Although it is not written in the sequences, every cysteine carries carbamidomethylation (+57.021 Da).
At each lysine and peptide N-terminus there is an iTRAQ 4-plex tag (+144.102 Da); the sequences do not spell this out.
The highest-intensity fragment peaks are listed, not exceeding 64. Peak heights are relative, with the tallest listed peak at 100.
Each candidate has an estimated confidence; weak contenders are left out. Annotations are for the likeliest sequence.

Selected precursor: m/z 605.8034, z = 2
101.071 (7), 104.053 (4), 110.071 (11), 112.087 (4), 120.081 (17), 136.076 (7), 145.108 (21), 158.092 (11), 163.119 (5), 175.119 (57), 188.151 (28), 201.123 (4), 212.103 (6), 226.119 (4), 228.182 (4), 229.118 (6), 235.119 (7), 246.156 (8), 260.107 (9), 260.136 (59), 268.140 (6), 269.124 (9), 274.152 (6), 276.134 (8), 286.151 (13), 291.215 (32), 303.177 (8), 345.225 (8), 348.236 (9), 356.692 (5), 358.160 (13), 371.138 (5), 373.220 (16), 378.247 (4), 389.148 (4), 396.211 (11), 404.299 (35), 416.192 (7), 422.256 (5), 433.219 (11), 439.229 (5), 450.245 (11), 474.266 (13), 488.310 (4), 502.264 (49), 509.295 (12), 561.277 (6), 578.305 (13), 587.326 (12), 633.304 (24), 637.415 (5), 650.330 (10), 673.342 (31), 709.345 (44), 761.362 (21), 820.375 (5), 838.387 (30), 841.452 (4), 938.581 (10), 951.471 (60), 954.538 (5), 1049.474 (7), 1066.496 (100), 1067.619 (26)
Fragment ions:
- y1+ +R, 175.119
- y2+ +Q, 303.177
- y3+ +F, 450.245
- y4+ +Q, 578.305
- y5+ +M, 709.345
- y6+ +E, 838.387
- y7+ +L, 951.471
- b1+ +D, 260.136
- b2+ +L, 373.220
- b3+ +E, 502.264
- b4+ +M, 633.304
- b5+ +Q, 761.362
- y1-NH3+, 158.092
- y2-NH3+, 286.151
- y3-NH3+, 433.219
- y4-NH3+, 561.277
- y6-H2O+, 820.375
- a2+, 345.225
- a3+, 474.266
- internal MQ, 260.107
- internal QF, 276.134
- internal EMQ-H2O, 371.138
- internal EMQ, 389.148
- imm(Q), 101.071
- imm(M), 104.053
- imm(R-NH3), 112.087
- imm(F), 120.081
- cleaved tag, 145.108
Best candidate: DLEMQFQR
Probability: 0.99
Other possibilities: n/a
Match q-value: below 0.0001
From protein: Carnitine O-palmitoyltransferase 1, muscle isoform (Cpt1b, Q924X2)
Taxon: Mus musculus
Observed mass: 1209.592 Da

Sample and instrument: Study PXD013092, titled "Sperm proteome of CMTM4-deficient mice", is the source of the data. This one is from Mus musculus. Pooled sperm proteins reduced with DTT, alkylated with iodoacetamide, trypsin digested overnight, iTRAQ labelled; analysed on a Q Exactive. Experimental condition: material: sperm; itraq mix: Cmtm4 knockout and wild type. enzyme=trypsin. Acquired on Q Exactive.